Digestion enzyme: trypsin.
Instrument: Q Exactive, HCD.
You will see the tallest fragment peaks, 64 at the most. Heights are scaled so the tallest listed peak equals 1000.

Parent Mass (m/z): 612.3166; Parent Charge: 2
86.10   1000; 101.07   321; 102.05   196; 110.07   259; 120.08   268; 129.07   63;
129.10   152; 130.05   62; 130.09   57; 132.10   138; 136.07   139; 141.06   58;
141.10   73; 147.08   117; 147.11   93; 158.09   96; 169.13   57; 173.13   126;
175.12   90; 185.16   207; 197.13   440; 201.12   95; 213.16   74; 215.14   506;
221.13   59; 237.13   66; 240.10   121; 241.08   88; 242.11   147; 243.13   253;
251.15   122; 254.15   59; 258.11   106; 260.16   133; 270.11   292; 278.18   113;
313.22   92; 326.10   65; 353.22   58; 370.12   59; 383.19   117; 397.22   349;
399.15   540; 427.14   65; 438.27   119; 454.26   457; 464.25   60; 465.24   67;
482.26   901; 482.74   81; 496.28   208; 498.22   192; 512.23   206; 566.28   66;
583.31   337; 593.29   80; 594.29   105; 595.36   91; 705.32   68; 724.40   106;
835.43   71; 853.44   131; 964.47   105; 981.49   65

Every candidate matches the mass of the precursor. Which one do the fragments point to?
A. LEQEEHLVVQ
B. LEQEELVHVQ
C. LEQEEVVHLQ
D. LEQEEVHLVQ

(C)
A count of matched b and y ions gives 6 for A, 6 for B, 10 for C and 7 for D.

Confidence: 99%
Annotated peaks: 86.10: imm. L/I, 215.14: a2, 397.22: y3, 101.07: imm. Q, 110.07: imm. H, 243.13: b2, 496.28: y4, 102.05: imm. E, 260.16: y2, 853.44: y7, 147.08: y1, 724.40: y6, 964.47: b8, 595.36: y5, 835.43: y7-H2O, 465.24: internal EVVH, 981.49: y8, 129.07: y1-H2O, 130.05: y1-NH3